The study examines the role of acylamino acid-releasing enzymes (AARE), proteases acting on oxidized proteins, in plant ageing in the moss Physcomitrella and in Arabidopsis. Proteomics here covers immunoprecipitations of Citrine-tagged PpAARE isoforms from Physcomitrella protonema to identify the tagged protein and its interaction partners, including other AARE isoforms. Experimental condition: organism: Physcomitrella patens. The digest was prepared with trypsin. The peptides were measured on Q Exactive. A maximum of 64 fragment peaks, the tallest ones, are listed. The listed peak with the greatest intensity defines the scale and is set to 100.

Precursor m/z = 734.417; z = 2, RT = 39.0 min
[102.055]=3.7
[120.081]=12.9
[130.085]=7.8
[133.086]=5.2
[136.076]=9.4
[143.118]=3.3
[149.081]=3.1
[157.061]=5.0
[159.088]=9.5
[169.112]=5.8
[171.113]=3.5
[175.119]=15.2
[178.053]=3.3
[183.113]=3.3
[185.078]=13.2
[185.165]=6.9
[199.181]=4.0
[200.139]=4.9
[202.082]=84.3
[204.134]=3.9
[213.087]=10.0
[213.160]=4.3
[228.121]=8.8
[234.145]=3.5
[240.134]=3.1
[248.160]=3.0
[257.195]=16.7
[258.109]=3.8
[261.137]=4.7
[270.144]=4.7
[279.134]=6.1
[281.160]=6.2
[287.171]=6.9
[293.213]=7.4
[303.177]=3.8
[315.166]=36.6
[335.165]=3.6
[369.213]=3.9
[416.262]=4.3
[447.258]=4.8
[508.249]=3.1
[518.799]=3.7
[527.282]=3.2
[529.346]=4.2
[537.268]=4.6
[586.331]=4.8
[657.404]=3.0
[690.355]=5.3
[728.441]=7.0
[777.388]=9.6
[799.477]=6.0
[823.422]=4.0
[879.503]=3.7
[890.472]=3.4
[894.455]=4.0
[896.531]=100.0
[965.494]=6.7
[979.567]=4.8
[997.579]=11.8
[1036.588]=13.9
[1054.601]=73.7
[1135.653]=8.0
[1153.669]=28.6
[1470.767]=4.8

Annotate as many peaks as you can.
y1+ (175.119), IV-CO internal (185.165), b2+ (202.082), IV internal (213.160), PAA internal (240.134), TPA internal (270.144), a3+ (287.171), y2+ (303.177), b3+ (315.166), y3+ (416.262), y10-H2O++ (518.799), y4+ (529.346), y5+ (657.404), y6+ (728.441), y7+ (799.477), y8-NH3+ (879.503), y8+ (896.531), y9-H2O+ (979.567), y9+ (997.579), y10-H2O+ (1036.588), y10+ (1054.601), y11-H2O+ (1135.653), y11+ (1153.669)

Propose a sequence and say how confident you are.
SNIVGTPAAQLLQR, 0.99

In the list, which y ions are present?
y1, y2, y3, y4, y5, y6, y7, y8, y9, y10 and y11.

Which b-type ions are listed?
b2 and b3.